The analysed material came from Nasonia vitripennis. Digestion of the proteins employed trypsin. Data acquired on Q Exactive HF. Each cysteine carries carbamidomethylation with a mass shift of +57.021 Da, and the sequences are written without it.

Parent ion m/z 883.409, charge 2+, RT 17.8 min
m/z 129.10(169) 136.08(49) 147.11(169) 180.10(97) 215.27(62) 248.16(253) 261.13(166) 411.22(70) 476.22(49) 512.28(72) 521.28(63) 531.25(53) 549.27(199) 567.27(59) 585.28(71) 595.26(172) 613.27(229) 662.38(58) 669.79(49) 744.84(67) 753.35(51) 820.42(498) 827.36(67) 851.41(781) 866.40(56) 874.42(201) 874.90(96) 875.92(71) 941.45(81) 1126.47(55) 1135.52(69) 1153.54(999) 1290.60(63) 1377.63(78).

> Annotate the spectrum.
147.11 is y1, 248.16 is y2, 411.22 is y3, 512.28 is y4, 941.45 is y8, 1153.54 is y10, 1290.60 is y11, 1377.63 is y12, 753.35 is y13++, 261.13 is b2, 476.22 is b4, 613.27 is b5, 1126.47 is b10, 129.10 is y1-H2O, 1135.52 is y10-H2O, 744.84 is y13-NH3++, 549.27 is b5-CH4SO, 595.26 is b5-H2O, 669.79 is b12-NH3++, 851.41 is p-CH4SO++, 874.42 is p-H2O++, 874.90 is p-NH3++, 136.08 is imm(Y)

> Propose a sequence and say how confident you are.
LM(+15.99)QSHPDTAEQTYTK 0.99

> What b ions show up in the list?
b2, b4, b5 and b10.

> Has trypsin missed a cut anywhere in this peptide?
No missed sites.

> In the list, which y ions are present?
y1, y2, y3, y4, y8, y10, y11, y12 and y13.